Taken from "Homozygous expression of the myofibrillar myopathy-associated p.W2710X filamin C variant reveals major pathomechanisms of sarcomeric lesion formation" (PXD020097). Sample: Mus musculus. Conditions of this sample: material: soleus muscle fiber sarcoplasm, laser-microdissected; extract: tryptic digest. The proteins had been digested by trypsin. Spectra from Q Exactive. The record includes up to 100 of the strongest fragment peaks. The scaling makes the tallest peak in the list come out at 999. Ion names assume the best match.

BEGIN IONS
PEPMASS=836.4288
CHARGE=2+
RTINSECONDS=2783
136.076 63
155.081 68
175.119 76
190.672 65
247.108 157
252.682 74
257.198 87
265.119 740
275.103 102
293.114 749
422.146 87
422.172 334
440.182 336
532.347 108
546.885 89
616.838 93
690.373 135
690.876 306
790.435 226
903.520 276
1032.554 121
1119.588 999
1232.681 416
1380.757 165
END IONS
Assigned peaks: y4 532.35, y6 +EE 790.44, y7 +I 903.52, y8 +E 1032.55, y9 +S 1119.59, y10 +L 1232.68, y10^2 616.84, y11^2 +F 690.37, b2 +EY 293.11, b3 +F 440.18, y2-18 257.20, b2-18 275.10, b3-18 422.17, a2 265.12, Y immonium 136.08
Proposed peptide: EYFLSEIEEEKKK 0.99
Modifications: none | Elemental formula: C76H118N16O26 | Theoretical neutral mass: 1670.8403 Da | Precursor error: +1.6 ppm | Bonds covered: 7 of 12 | Source protein: Kelch-like protein 41 (Klhl41, A2AUC9) | Measured neutral mass: 1670.843 Da